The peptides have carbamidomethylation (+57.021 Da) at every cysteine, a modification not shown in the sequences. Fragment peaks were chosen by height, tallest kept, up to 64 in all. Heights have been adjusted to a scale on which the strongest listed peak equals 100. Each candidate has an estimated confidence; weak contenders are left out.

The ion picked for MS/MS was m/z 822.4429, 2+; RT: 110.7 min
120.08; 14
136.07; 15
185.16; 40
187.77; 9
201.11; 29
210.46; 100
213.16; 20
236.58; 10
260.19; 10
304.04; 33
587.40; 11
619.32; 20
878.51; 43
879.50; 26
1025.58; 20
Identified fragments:
y7	878.51
a2	185.16
b2	213.16
y8	1025.58
int(PVFQF)	619.32
immonium Y	136.07
immonium F	120.08
y2	260.19
Suggested sequence: LVENYFPVFQFLK (fairly high)
Mods: none
Calculated mass: 1642.8759 Da
Error: -2.8 ppm
Matched intensity: 45%
Protein: MIF4G-like type 2 domain-containing protein (TGME49_249610, S8G0Q1)
Position in protein: 920-932
Precursor neutral mass: 1642.871 Da
Stretches of unproven order: L1-V2, E3-Y5, P7-F11, L12-K13

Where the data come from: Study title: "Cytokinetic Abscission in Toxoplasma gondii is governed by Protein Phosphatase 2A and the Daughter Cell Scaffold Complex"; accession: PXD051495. Sample from Toxoplasma gondii. Protease: trypsin. Data acquired on Q Exactive HF.